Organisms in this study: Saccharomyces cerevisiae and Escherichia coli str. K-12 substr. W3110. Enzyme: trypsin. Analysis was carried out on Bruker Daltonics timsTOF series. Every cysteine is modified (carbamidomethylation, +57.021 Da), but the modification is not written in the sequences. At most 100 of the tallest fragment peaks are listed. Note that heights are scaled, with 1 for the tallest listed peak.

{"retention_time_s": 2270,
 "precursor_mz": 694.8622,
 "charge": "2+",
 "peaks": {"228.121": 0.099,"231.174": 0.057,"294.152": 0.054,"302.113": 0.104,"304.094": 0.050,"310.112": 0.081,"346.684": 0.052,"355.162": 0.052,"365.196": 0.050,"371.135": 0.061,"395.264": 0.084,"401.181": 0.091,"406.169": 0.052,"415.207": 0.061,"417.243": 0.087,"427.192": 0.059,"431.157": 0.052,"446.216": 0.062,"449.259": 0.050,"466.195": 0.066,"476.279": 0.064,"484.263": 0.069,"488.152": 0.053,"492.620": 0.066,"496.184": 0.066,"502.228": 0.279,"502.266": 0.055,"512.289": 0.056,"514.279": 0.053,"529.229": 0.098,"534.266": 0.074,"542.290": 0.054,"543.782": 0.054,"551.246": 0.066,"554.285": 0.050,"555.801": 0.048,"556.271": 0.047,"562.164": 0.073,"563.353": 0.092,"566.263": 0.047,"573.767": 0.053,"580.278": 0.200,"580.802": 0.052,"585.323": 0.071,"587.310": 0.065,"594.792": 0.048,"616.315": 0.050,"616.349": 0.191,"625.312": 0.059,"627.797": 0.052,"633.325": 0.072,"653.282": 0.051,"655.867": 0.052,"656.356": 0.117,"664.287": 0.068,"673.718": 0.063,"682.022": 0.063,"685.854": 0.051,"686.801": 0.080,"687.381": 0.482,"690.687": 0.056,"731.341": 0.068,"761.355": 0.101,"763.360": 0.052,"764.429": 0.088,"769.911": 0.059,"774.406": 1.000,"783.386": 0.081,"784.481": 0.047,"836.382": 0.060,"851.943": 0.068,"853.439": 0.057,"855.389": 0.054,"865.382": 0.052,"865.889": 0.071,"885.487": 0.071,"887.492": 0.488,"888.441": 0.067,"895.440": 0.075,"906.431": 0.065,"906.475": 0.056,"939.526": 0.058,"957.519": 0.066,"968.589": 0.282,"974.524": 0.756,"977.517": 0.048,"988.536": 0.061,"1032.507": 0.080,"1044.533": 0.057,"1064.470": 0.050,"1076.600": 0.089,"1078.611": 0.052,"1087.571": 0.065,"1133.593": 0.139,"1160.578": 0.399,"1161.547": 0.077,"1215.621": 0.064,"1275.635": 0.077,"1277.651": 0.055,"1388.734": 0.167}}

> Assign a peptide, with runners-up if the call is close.
IDWSLSAAQLER [99%]

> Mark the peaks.
- 774.41: y7
- 974.52: y9
- 887.49: y8
- 687.38: y6
- 502.23: b4
- 616.35: y5
- 417.24: y3
- 1275.64: y11
- 957.52: y9-NH3
- 580.80: y10^2+
- 685.85: precursor-H2O^2+